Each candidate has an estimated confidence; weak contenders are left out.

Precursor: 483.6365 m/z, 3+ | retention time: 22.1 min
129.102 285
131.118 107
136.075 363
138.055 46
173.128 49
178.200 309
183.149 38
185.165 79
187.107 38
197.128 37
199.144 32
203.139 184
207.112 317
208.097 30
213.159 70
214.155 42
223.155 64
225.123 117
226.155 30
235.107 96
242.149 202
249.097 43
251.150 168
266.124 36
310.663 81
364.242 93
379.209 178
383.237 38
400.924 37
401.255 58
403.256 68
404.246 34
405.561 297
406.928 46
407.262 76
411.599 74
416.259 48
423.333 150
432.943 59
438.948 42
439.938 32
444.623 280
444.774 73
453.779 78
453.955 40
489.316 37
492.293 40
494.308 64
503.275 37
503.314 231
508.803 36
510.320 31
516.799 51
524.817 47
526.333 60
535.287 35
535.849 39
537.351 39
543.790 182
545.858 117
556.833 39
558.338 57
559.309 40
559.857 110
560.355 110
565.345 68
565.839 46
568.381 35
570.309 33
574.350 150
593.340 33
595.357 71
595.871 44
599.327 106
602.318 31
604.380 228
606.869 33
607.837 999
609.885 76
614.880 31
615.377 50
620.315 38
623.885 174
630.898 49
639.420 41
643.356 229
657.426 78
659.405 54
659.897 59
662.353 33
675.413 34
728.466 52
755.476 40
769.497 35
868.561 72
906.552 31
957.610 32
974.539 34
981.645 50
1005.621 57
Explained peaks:
- y2 +LA, 203.139
- y7, 657.426
- y8 +A, 728.466
- y10 +TK, 957.610
- y11++ +L, 535.849
- y12++ +H, 604.380
- y12+++, 403.256
- b2 +IQ, 242.149
- b3 +H, 379.209
- b4 +L, 492.293
- b5 +T, 593.340
- b10++, 524.817
- b11++ +V, 574.350
- b12++ +V, 623.885
- y12-NH3++, 595.871
- y13-H2O++, 659.405
- y13-NH3++, 659.897
- b2-NH3, 225.123
- b11-H2O++, 565.345
- b11-NH3++, 565.839
- b12-H2O++, 614.880
- b12-NH3++, 615.377
- a2, 214.155
Assignment: IQHLTKAGAKVVLA
Conf.: very high
Elemental formula: C66H117N19O17; Mass error: +0.1 ppm; Explained intensity: 22%; From protein: Phosphoglycerate kinase (LOC112281452, A9TC11); Location: 122-135; Neutral mass: 1447.888 Da

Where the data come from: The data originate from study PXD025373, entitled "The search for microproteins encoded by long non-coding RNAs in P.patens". The biological source of the sample is Physcomitrium patens. Experimental condition: material: gametophore; extract: endogenous peptides. There was no protease digestion in this experiment. Instrument: Q Exactive HF, HCD.